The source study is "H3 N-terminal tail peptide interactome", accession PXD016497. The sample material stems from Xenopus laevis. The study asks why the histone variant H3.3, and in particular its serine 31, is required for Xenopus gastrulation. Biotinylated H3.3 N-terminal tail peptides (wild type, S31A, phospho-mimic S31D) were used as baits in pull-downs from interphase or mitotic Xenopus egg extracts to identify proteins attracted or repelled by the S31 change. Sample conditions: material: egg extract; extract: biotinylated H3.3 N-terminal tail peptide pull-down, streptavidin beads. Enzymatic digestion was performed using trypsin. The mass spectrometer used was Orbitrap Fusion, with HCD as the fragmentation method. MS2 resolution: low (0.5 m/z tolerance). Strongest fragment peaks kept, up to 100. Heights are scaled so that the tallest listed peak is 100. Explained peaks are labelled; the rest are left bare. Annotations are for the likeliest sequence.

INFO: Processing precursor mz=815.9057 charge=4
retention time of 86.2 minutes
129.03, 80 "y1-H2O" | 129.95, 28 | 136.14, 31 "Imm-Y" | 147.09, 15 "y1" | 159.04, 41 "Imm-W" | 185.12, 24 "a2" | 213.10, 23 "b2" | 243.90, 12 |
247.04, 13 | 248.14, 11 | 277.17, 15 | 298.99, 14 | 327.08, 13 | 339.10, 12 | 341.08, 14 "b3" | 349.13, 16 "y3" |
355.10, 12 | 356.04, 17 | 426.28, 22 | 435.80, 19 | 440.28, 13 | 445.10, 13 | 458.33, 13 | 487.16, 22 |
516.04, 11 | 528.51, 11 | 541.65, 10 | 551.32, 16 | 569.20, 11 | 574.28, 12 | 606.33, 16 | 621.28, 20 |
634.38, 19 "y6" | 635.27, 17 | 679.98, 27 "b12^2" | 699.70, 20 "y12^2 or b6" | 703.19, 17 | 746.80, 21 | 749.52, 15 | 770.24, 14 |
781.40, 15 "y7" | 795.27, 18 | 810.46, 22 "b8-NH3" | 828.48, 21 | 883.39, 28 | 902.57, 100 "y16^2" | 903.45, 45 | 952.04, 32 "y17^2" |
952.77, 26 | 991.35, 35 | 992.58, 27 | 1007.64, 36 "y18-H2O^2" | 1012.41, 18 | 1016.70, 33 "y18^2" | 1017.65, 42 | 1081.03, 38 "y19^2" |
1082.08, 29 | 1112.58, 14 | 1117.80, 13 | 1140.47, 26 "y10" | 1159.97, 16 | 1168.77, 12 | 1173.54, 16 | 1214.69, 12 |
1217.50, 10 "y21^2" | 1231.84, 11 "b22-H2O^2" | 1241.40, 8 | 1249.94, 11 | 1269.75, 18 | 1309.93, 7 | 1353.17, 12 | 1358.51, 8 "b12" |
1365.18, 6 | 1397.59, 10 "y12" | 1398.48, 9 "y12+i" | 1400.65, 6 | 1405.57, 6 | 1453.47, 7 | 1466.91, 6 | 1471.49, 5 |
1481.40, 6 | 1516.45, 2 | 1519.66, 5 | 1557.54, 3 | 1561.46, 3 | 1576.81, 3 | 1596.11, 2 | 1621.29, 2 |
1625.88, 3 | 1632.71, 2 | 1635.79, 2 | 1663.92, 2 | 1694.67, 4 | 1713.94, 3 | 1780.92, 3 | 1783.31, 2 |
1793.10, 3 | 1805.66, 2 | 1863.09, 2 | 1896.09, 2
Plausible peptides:
  VLKPNFGASWEEVGDAYEKEETFALTTTK	confident, 99%
Modifications: none; Calculated mass: 3259.5925 Da; Mass error: +0.4 ppm; Share of listed intensity explained: 41%; Cleavages seen: 13 of 28